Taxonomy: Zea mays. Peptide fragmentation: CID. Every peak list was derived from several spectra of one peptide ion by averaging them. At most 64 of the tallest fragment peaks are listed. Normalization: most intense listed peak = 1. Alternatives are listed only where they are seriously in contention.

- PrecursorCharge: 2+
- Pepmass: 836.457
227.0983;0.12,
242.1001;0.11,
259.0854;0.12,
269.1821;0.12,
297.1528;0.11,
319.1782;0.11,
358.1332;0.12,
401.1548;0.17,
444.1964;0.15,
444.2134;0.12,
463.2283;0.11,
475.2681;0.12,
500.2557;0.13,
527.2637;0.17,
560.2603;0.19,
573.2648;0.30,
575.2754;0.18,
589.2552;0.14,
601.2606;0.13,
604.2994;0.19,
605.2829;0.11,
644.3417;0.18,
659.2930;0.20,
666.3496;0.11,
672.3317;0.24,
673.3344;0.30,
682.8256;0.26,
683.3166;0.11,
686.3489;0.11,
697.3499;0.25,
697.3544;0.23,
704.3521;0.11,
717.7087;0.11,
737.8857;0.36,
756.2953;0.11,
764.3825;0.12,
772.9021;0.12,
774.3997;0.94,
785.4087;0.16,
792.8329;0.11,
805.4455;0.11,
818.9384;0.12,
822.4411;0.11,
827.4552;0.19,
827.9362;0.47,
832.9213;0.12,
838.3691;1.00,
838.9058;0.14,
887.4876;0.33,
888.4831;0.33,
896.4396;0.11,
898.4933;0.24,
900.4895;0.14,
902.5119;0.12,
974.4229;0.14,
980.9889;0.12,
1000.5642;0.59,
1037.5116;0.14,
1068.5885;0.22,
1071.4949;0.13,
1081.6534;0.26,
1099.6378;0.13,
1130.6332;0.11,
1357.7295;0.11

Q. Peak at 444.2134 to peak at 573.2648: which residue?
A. The interval measures 129.0514 and matches glutamate (E), residue mass 129.0426.

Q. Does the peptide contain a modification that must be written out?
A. No.

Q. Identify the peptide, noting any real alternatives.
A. KWEEVLLGLGVEGSR
Estimated confidence: secure

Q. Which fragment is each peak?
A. 319.18: y3 | 444.21: b3 | 573.26: b4 | 604.30: y6 | 644.34: a5 | 672.33: b5 | 697.35: b13-NH3++ | 774.40: y8 | 785.41: b6 | 827.46: parent-H2O++ | 827.94: parent-NH3++ | 887.49: y9 | 888.48: y9 iso1 | 898.49: b7 | 1000.56: y10 | 1068.59: b9 | 1081.65: y11-H2O | 1099.64: y11 | 1357.73: y13

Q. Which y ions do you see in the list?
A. y3, y6, y8, y9, y10, y11 and y13.